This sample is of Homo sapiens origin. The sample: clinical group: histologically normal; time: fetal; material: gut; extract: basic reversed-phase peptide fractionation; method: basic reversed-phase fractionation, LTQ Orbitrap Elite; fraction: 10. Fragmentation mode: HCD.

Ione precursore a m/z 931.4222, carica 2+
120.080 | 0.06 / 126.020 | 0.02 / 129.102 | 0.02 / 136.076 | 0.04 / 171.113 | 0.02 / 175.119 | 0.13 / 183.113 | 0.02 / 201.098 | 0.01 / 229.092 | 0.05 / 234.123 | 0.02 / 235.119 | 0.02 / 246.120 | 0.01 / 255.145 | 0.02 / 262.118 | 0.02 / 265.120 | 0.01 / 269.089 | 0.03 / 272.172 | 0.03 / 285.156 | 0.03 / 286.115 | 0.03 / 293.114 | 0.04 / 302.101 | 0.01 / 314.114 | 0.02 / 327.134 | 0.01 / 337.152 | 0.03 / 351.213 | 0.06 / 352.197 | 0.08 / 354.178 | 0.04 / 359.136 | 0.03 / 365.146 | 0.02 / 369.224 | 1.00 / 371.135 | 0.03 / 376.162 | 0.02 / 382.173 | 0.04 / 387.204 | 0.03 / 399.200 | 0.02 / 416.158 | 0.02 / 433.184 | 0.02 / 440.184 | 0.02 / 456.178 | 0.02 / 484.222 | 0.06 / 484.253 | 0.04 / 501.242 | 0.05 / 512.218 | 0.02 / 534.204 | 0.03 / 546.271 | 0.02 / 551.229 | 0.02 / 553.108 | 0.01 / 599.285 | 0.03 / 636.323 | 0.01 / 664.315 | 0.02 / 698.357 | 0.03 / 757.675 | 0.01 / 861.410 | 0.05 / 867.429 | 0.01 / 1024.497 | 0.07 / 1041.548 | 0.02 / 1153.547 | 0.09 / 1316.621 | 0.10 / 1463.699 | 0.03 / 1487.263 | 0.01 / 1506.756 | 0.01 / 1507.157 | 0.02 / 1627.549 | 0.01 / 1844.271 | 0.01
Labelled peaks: 175.119 (y(1) +R), 272.172 (y(2) +P), 369.224 (y(3) +P), 484.253 (y(4) +D), 599.285 (y(5) +D), 698.357 (y(6) +V), 861.410 (y(7) +Y), 171.113 (b(2) +LG), 285.156 (b(3) +N), 399.200 (b(4) +N), 546.271 (b(5) +F), 255.145 (y(2)-NH3), 351.213 (y(3)-H2O), 352.197 (y(3)-NH3), 382.173 (b(4)-NH3), 201.098 (internal-NN-CO), 229.092 (internal-NN), 234.123 (internal-NF-CO), 262.118 (internal-NF), 265.120 (internal-YE-CO), 286.115 (internal-GNN), 293.114 (internal-YE), 327.134 (internal-YY), 376.162 (internal-NNF), 433.184 (internal-GNNF), 440.184 (internal-FYE), 456.178 (internal-YEY), 120.080 (imm(F)), 136.076 (imm(Y))
Likeliest peptide: LGNNFYEYYVDDPPR [0.99]
Theoretical neutral mass: 1860.8319 Da
Precursor mass error: -1.1 ppm
Matched intensity: 67%
Backbone bonds with an ion: 11 of 14
Protein: GTP cyclohydrolase 1 feedback regulatory protein (GCHFR, P30047)
Protein positions: 40-54
Species: Homo sapiens
Precursor neutral mass: 1860.830 Da
Order taken from the database: L1-G2, Y6-Y8